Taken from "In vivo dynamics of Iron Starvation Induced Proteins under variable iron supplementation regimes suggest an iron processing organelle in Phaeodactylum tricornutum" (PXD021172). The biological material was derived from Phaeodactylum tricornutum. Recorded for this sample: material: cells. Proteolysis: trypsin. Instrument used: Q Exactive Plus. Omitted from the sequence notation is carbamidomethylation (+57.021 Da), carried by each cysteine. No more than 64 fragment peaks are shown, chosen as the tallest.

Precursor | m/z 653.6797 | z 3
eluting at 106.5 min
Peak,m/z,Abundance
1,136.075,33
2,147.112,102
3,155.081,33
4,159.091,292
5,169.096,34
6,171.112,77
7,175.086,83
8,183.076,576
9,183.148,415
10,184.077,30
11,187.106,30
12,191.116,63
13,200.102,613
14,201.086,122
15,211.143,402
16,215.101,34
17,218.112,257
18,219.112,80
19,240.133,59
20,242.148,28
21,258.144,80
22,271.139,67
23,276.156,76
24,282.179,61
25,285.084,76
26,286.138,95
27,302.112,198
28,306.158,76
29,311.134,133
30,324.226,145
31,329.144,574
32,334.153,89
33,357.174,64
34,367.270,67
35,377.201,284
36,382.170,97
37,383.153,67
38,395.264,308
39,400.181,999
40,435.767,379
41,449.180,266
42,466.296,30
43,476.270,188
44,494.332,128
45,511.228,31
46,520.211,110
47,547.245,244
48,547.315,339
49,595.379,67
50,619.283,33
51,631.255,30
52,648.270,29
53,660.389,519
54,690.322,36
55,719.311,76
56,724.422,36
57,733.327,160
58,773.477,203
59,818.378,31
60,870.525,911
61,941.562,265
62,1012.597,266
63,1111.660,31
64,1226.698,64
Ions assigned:
y1: 147.112
y2: 276.156
y3: 377.201
y4: 476.270
y6: 660.389
y7: 773.477
y8: 870.525
y8^2: 435.767
y9: 941.562
y10: 1012.597
y11: 1111.660
y12: 1226.698
b2: 201.086
b3: 329.144
b4: 400.181
b5: 547.245
b6: 733.327
y2-18: 258.144
b2-18: 183.076
b3-18: 311.134
b4-18: 382.170
b4-17: 383.153
AP internal: 169.096
VA internal: 171.112
PL-28 internal: 183.148
DV-28 internal: 187.106
AF-28 internal: 191.116
AQ internal: 200.102
PL internal: 211.143
DV internal: 215.101
AF internal: 219.112
AAP internal: 240.133
VAA internal: 242.148
AQA internal: 271.139
APL internal: 282.179
DVA internal: 286.138
WD internal: 302.112
FW-28 internal: 306.158
PLI internal: 324.226
FW internal: 334.153
DVAA internal: 357.174
APLI internal: 395.264
FWD internal: 449.180
PLIAV internal: 494.332
PLIAVT internal: 595.379
immonium W: 159.091
b2-18 isotope: 184.077
Best match: [Acetyl]-SAQAFWDVAAPLIAVTEK
Confidence: 99%
Alternatives: none in contention
Modifications: acetylation on the N-terminus
Elemental formula: C91H139N21O27
Mass error: +1.2 ppm
Explained intensity: 88%
Bond coverage: 15 of 17
Source protein: Thiaminase-2/PQQC domain-containing protein (PTTT1_LOCUS54383, A0A8J9X9G2)
Position in protein: 2-19
Taxon: Phaeodactylum tricornutum
Measured neutral mass: 1958.017 Da